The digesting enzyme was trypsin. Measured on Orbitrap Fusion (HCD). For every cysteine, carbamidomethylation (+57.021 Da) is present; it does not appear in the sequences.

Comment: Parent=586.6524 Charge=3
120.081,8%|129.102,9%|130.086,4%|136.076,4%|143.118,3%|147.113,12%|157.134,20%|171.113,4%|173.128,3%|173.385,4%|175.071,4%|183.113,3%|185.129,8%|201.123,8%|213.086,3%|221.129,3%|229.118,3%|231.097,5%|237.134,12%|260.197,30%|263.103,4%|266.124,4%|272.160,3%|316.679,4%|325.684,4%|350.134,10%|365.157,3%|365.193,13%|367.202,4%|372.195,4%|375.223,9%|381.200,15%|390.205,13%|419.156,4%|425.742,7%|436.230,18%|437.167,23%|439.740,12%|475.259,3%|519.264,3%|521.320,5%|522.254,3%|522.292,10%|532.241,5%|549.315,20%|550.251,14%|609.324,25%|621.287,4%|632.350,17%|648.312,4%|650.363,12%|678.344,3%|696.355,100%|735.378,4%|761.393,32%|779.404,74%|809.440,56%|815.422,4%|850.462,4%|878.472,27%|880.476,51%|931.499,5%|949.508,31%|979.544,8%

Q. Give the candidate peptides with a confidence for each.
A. VHQALTEVAISSFDIK
Certainty: almost certain, 99%

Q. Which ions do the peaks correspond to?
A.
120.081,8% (imm F)|129.102,9% (y1-H2O)|130.086,4% (y1-NH3)|136.076,4% (none)|143.118,3% (int(VA-CO))|147.113,12% (y1)|157.134,20% (int(AL-CO))|171.113,4% (int(VA))|173.128,3% (int(IS-CO))|173.385,4% (none)|175.071,4% (int(SS))|183.113,3% (int(IS-H2O))|185.129,8% (int(AL))|201.123,8% (int(IS))|213.086,3% (int(TE-H2O))|221.129,3% (none)|229.118,3% (int(EV))|231.097,5% (int(TE))|237.134,12% (b2)|260.197,30% (y2)|263.103,4% (int(FD))|266.124,4% (int(HQ))|272.160,3% (int(AIS))|316.679,4% (b6-H2O++)|325.684,4% (b6++)|350.134,10% (int(SFD))|365.157,3% (none)|365.193,13% (b3)|367.202,4% (none)|372.195,4% (none)|375.223,9% (y3)|381.200,15% (b7-H2O++)|390.205,13% (b7++)|419.156,4% (none)|425.742,7% (none)|436.230,18% (b4)|437.167,23% (int(SSFD))|439.740,12% (b8++)|475.259,3% (b9++)|519.264,3% (none)|521.320,5% (a5)|522.254,3% (none)|522.292,10% (y4)|532.241,5% (none)|549.315,20% (b5)|550.251,14% (none)|609.324,25% (y5)|621.287,4% (none)|632.350,17% (b6-H2O)|648.312,4% (none)|650.363,12% (b6)|678.344,3% (y6-H2O)|696.355,100% (y6)|735.378,4% (none)|761.393,32% (b7-H2O)|779.404,74% (b7)|809.440,56% (y7)|815.422,4% (none)|850.462,4% (none)|878.472,27% (b8)|880.476,51% (y8)|931.499,5% (b9-H2O)|949.508,31% (b9)|979.544,8% (y9)

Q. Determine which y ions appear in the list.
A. y1, y2, y3, y4, y5, y6, y7, y8 and y9.

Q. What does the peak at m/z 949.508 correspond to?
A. m/z: 949.508 | Ion: b9 | Description: the first 9 residues (VHQALTEVA), charge 1+